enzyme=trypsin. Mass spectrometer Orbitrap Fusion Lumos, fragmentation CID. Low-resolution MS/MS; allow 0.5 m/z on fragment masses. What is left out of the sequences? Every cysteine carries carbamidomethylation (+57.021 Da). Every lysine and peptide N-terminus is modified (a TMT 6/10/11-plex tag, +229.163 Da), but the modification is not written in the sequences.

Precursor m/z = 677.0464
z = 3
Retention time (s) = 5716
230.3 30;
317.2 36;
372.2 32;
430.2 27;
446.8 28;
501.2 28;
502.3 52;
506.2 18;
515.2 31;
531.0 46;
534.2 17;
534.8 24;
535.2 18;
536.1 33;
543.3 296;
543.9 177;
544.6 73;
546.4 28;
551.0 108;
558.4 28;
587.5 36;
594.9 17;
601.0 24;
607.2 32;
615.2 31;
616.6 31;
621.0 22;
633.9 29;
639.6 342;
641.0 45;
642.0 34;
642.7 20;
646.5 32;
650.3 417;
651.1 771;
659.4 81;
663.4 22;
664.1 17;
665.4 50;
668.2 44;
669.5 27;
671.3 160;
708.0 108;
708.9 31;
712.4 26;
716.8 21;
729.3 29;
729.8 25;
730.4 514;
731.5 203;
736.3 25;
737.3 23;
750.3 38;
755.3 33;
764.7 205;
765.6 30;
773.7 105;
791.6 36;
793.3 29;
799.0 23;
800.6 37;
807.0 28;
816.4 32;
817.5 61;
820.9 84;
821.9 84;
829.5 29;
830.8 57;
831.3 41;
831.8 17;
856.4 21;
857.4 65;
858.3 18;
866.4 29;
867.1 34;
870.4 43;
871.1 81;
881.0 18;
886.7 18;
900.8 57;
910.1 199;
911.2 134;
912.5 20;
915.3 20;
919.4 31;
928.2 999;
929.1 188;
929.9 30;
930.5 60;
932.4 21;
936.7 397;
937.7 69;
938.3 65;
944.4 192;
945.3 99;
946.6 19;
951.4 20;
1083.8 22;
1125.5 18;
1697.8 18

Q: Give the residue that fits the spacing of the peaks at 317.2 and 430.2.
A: The gap equals 113.0 and corresponds to leucine or isoleucine (L/I), which has a residue mass of 113.1.

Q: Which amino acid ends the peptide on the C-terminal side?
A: Arginine (R)

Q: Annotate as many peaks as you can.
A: b15^2 = 928.2 | b10^2 = 651.1 | b5 = 730.4 | y11^2 = 650.3 | y9^2 = 543.3 | b12^2 = 764.7 | b5 13C = 731.5 | b7 = 944.4 | p-H2O^3 = 671.3 | y12^2 or b11^2 = 708.0 | b8^2 = 551.0 | b7 13C = 945.3 | b13^2 = 820.9 | y4 = 502.3 | b14^2 = 870.4 | y14^2 = 800.6 | b1 = 317.2 | b9^2 = 607.2 | y7 = 816.4 | b6 = 829.5 | y6 = 729.3 | b3 = 558.4 | b2 = 430.2 | y13^2 = 736.3 | y10^2 = 601.0

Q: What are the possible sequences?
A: SLQGDVDRLSNLIVDR
ID confidence: 99%
Also possible: none in contention

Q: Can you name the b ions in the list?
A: b1, b2, b3, b5, b6, b7, b8, b9, b10, b12, b13, b14 and b15.